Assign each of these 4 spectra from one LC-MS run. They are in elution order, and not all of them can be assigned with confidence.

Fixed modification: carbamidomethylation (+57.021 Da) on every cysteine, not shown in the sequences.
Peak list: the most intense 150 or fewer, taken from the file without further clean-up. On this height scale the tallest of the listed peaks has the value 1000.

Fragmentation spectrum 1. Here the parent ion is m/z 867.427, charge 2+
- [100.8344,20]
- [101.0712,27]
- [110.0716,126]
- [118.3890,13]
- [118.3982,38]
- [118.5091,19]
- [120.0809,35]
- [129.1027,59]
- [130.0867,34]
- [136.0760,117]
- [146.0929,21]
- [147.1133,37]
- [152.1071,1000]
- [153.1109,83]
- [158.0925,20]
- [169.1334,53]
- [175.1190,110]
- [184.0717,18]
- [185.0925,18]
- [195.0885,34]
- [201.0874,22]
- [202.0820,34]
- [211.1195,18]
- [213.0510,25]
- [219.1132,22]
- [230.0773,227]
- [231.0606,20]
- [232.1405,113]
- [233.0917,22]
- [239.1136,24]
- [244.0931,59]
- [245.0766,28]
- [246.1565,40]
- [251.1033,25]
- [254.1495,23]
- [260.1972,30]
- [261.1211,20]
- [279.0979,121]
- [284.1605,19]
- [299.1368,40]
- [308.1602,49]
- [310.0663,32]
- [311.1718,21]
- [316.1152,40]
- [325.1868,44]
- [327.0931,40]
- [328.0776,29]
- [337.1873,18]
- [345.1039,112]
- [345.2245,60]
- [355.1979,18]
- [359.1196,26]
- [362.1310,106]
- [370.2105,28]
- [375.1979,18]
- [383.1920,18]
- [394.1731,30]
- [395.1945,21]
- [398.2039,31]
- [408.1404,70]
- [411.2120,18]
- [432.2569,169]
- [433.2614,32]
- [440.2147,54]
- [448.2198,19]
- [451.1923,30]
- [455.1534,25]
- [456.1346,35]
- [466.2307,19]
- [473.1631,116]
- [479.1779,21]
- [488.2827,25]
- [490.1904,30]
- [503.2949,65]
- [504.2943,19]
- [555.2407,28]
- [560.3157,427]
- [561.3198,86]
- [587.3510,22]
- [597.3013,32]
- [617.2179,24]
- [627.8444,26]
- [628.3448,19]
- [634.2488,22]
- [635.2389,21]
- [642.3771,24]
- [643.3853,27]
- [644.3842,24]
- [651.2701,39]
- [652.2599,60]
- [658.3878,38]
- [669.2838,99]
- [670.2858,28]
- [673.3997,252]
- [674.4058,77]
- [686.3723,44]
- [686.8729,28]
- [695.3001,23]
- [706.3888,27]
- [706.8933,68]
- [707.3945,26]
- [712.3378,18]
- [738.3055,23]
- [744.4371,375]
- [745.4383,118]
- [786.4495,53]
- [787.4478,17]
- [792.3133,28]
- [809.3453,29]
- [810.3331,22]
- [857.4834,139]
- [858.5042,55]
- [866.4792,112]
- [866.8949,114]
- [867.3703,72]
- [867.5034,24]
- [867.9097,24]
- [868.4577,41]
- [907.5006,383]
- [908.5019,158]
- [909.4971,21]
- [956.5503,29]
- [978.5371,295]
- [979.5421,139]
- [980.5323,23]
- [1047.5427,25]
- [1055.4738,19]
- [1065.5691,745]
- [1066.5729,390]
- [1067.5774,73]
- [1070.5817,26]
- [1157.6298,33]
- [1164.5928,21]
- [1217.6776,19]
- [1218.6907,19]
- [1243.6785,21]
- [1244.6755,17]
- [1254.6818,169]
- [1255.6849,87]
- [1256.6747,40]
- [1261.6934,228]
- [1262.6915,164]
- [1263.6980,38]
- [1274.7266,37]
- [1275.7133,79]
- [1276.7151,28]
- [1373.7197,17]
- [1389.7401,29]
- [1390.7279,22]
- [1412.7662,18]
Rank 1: NDDQK(+68.03)SAYALGASLGR
How sure: 99%
Modifications: crotonylation on K5; Measured neutral mass: 1732.839 Da
What each peak is: imm. Q = 101.07 | imm. Y = 136.08 | y1-NH3 = 158.09 | y1 = 175.12 | a2 = 202.08 | b2-NH3 = 213.05 | b2 = 230.08 | internal DD = 231.06 | y2 = 232.14 | internal DQ = 244.09 | internal K(+68.03)S = 284.16 | internal QK(+68.03) = 325.19 | b3-H2O = 327.09 | b3-NH3 = 328.08 | internal K(+68.03)SA-H2O = 337.19 | b3 = 345.10 | y3 = 345.22 | internal K(+68.03)SA = 355.20 | internal DDQ = 359.12 | y4 = 432.26 | y4 isotope = 433.26 | internal DQK(+68.03) = 440.21 | b4-H2O = 455.15 | b4-NH3 = 456.13 | b4 = 473.16 | y5 = 503.29 | y5 isotope = 504.29 | internal DDQK(+68.03) = 555.24 | y6 = 560.32 | y6 isotope = 561.32 | b5-H2O = 651.27 | b5-NH3 = 652.26 | b5 = 669.28 | b5 isotope = 670.29 | y7 = 673.40 | y7 isotope = 674.41 | y13-H2O++ = 686.37 | y13-H2O++ isotope = 686.87 | b6-H2O = 738.31 | y8 = 744.44 | y8 isotope = 745.44 | b7-H2O = 809.35 | b7-NH3 = 810.33 | y9 = 907.50 | y9 isotope = 908.50 | y9 2nd isotope = 909.50 | y10 = 978.54 | y10 isotope = 979.54 | y11 = 1065.57 | y11 isotope = 1066.57 | y11 2nd isotope = 1067.58 | y12-H2O = 1243.68 | y12-H2O isotope = 1244.68 | y12 = 1261.69 | y12 isotope = 1262.69 | y12 2nd isotope = 1263.70 | y13 = 1389.74

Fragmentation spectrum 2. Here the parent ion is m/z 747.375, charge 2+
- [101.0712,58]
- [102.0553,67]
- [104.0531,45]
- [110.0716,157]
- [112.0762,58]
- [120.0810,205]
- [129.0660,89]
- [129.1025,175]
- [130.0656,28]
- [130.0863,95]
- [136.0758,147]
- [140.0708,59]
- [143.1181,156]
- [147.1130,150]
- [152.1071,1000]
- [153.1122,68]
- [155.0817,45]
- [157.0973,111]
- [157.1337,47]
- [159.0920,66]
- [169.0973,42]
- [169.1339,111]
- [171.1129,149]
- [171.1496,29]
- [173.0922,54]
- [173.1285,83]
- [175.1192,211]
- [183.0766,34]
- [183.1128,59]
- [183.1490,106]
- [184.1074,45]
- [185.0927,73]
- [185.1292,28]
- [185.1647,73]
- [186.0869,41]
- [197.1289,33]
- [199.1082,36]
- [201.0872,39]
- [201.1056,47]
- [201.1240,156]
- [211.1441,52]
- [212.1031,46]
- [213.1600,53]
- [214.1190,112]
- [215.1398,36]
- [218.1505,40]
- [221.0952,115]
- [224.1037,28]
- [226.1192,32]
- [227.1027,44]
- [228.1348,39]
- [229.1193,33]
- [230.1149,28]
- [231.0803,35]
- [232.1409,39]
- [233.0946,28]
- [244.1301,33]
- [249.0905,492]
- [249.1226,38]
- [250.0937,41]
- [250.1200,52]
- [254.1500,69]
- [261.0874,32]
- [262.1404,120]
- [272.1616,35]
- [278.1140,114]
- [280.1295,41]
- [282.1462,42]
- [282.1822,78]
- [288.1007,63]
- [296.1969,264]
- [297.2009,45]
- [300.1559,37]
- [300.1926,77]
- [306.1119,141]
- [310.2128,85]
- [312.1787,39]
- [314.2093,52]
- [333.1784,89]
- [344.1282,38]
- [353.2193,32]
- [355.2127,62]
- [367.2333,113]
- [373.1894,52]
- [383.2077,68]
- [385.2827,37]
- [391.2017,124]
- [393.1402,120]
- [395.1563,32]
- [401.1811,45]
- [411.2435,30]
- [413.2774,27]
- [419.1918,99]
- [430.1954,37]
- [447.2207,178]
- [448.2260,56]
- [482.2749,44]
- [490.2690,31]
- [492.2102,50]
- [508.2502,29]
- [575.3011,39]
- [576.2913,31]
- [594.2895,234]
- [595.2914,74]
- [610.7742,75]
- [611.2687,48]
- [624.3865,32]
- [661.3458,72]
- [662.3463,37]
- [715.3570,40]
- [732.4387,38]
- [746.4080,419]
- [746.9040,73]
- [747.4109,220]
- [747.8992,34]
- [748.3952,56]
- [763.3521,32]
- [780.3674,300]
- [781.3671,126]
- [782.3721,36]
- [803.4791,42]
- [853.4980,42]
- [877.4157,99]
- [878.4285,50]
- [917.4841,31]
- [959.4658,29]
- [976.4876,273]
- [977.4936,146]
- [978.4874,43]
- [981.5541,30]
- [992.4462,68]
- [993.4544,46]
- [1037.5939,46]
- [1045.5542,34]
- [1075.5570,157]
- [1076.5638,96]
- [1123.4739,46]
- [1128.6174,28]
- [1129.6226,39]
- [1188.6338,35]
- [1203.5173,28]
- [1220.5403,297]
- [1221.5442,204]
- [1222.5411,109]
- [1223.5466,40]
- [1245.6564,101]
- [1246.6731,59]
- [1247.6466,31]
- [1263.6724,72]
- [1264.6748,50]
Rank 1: M(+15.99)TGIVK(+68.03)WFNADK
How sure: 65%
Other contenders: M(+15.99)TGLVK(+68.03)WFNADK, probability 30%
These differ only by I and L, which have the same mass.
Measured neutral mass: 1492.735 Da
What each peak is, taking the likeliest candidate: imm. M = 104.05 | imm. F = 120.08 | y1-H2O = 129.10 | y1-NH3 = 130.09 | y1 = 147.11 | imm. W = 159.09 | b2-CH4SO = 185.09 | a2 = 221.10 | b2-H2O = 231.08 | y2-H2O = 244.13 | b2 = 249.09 | b2 isotope = 250.09 | internal TGI-H2O = 254.15 | y2 = 262.14 | internal TGI = 272.16 | a3 = 278.11 | b3-H2O = 288.10 | b3 = 306.11 | y3 = 333.18 | a4 = 391.20 | b4-H2O = 401.18 | b4 = 419.19 | y4-NH3 = 430.20 | y4 = 447.22 | y4 isotope = 448.23 | internal VK(+68.03)W = 482.27 | y5 = 594.29 | y5 isotope = 595.29 | y6 = 780.37 | y6 isotope = 781.37 | y6 2nd isotope = 782.37 | y7-NH3 = 959.47 | y7 = 976.49 | y7 isotope = 977.49 | y8 = 1075.56 | y8 isotope = 1076.56 | y9 = 1188.63 | y10 = 1245.66

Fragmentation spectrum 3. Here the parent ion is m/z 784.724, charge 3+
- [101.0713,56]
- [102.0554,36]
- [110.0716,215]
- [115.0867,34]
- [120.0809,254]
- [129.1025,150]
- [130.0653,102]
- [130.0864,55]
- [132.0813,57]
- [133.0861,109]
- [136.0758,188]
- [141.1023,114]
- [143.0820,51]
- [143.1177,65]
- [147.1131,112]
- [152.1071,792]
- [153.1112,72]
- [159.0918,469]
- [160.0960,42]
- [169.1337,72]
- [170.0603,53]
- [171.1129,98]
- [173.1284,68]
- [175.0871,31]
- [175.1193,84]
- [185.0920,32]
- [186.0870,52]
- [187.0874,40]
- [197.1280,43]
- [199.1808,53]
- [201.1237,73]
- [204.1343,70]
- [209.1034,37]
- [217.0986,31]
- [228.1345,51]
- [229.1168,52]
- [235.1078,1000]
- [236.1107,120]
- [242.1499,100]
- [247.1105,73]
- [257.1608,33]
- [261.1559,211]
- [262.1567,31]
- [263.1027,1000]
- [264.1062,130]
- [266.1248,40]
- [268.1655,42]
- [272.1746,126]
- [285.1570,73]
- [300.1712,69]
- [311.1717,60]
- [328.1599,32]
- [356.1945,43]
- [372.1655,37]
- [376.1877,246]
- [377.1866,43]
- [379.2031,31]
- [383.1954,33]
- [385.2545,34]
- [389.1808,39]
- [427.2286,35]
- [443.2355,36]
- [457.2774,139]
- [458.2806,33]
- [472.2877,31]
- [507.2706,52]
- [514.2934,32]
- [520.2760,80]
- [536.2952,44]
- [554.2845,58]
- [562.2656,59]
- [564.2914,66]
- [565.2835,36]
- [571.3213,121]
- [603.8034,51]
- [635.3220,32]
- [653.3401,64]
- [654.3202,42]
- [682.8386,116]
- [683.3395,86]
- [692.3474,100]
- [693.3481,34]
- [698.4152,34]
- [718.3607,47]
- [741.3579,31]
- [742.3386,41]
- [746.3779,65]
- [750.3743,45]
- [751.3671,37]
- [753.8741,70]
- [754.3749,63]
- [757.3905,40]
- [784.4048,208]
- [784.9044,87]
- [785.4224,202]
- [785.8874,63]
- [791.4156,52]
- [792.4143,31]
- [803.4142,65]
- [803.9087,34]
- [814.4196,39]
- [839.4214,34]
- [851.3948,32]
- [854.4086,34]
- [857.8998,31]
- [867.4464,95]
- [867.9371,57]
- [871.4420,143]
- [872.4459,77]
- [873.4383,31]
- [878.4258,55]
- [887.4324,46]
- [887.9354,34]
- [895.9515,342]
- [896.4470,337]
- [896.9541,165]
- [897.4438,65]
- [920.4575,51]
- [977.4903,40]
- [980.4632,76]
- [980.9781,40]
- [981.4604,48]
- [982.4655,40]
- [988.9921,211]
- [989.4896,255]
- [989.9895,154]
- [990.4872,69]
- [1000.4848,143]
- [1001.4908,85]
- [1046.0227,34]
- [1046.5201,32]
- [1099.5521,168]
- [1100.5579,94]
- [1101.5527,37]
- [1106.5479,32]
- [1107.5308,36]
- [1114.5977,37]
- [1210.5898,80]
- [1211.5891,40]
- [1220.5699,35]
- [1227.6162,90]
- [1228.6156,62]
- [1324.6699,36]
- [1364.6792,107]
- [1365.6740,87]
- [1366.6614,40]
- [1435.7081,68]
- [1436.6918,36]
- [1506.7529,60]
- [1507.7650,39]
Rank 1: DFLWGGAVAAHQVEGGWNK(+68.03)GGK
How sure: 99%
Modifications: crotonylation on K19; Measured neutral mass: 2351.150 Da
What each peak is: imm. Q = 101.07 | imm. E = 102.06 | imm. H = 110.07 | internal AA-CO = 115.09 | imm. F = 120.08 | y1-H2O = 129.10 | y1-NH3 = 130.09 | internal AA = 143.08 | internal AV-CO = 143.12 | y1 = 147.11 | imm. W = 159.09 | imm. W isotope = 160.10 | internal AV = 171.11 | internal GGA = 186.09 | internal VE-CO = 201.12 | y2 = 204.13 | internal AH = 209.10 | internal QV = 228.13 | internal VE = 229.12 | a2 = 235.11 | a2 isotope = 236.11 | internal AVA = 242.15 | y3 = 261.16 | y3 isotope = 262.16 | b2 = 263.10 | b2 isotope = 264.11 | internal HQ = 266.12 | internal LW-CO = 272.17 | internal GGAV = 285.16 | internal LW = 300.17 | internal NK(+68.03) = 311.17 | internal WGGA = 372.17 | b3 = 376.19 | y6++ = 379.20 | y4 = 457.28 | y4 isotope = 458.28 | b4 = 562.27 | y5 = 571.32 | y12++ = 682.84 | y12++ isotope = 683.34 | y13++ = 718.36 | b14++ = 741.36 | y21+++ = 746.38 | y14++ = 753.87 | y14++ isotope = 754.37 | y15++ = 803.41 | y15++ isotope = 803.91 | y7 = 814.42 | y8-NH3 = 854.41 | y17++ = 867.45 | y8 = 871.44 | y8 isotope = 872.45 | y18-NH3++ = 887.43 | y18-NH3++ isotope = 887.94 | y18++ = 895.95 | y18++ isotope = 896.45 | y18++ 2nd isotope = 896.95 | y19++ = 988.99 | y19++ isotope = 989.49 | y19++ 2nd isotope = 989.99 | y19++ 3rd isotope = 990.49 | y9 = 1000.48 | y9 isotope = 1001.49 | y10 = 1099.55 | y10 isotope = 1100.56 | y10 2nd isotope = 1101.55 | b11-H2O = 1107.53 | y11-NH3 = 1210.59 | y11-NH3 isotope = 1211.59 | y11 = 1227.62 | y11 isotope = 1228.62 | y12 = 1364.68 | y12 isotope = 1365.67 | y13 = 1435.71 | y14 = 1506.75 | y14 isotope = 1507.77

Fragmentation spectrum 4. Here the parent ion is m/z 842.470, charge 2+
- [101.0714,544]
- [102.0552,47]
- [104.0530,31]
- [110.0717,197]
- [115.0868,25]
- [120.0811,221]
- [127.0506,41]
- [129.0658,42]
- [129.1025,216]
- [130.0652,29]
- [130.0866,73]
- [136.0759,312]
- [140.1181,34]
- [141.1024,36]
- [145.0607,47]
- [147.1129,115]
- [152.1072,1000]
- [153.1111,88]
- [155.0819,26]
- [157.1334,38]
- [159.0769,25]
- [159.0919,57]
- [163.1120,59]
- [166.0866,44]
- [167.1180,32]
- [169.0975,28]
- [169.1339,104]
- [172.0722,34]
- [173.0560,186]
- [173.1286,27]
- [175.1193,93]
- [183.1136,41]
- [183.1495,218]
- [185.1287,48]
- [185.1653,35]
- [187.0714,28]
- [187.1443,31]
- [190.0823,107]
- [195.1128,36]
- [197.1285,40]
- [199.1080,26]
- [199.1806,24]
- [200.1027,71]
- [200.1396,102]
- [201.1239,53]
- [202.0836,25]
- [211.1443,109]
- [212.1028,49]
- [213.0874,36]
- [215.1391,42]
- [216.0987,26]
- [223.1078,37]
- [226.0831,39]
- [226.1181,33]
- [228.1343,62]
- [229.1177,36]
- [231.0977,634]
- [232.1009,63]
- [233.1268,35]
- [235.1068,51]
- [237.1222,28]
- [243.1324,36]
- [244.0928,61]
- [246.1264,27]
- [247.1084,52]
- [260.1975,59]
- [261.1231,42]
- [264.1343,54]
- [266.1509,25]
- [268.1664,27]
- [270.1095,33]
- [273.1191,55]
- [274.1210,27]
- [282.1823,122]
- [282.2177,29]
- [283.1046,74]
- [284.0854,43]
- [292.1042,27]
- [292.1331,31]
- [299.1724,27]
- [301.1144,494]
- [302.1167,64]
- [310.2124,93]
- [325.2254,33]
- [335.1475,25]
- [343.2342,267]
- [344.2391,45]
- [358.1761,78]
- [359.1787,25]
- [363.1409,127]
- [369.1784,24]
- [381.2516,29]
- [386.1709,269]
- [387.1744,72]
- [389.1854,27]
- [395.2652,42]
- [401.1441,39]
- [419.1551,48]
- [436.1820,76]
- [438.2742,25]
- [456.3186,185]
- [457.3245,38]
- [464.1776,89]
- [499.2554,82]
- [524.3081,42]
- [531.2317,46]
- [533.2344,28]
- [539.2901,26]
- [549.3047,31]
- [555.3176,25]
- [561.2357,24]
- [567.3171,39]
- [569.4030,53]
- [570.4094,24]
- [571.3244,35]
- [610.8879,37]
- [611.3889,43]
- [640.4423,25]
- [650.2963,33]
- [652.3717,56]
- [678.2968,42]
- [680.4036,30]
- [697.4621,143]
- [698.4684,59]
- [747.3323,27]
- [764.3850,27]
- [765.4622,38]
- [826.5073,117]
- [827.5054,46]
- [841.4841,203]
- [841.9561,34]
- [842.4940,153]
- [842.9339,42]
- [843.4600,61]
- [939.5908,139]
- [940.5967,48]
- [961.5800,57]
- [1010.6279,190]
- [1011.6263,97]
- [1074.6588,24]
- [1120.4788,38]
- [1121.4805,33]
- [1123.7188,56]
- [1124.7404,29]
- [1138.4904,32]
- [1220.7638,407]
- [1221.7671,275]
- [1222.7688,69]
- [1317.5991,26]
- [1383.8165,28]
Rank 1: GDQYPIALEGALK(+68.03)LK
How sure: 99%
Modifications: crotonylation on K13; Measured neutral mass: 1682.925 Da
What each peak is: imm. Q = 101.07 | imm. E = 102.06 | y1-H2O = 129.10 | y1-NH3 = 130.09 | imm. Y = 136.08 | a2 = 145.06 | y1 = 147.11 | b2 = 173.06 | y2 = 260.20 | a3 = 273.12 | internal PIA = 282.18 | b3-H2O = 283.10 | b3-NH3 = 284.09 | b3 = 301.11 | b3 isotope = 302.12 | internal ALK(+68.03) = 381.25 | internal QYP = 389.19 | internal PIAL = 395.27 | a4 = 436.18 | internal GALK(+68.03) = 438.27 | y3 = 456.32 | y3 isotope = 457.32 | b4 = 464.18 | internal PIALE = 524.31 | a5 = 533.23 | b5 = 561.24 | y4 = 569.40 | y4 isotope = 570.41 | y11++ = 610.89 | y11++ isotope = 611.39 | y5 = 640.44 | y6 = 697.46 | y6 isotope = 698.47 | y7 = 826.51 | y7 isotope = 827.51 | y8 = 939.59 | y8 isotope = 940.60 | y9 = 1010.63 | y9 isotope = 1011.63 | y10 = 1123.72 | y11 = 1220.76 | y11 isotope = 1221.77 | y11 2nd isotope = 1222.77 | y12 = 1383.82

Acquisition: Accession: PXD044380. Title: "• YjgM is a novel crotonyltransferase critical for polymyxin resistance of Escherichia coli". Sample species: Escherichia coli. Conditions of this sample: material: whole-cell protein; genotype: wild type; extract: crotonyl-lysine peptide enrichment. The protease used was trypsin. Note that the data were acquired on Q Exactive with HCD fragmentation.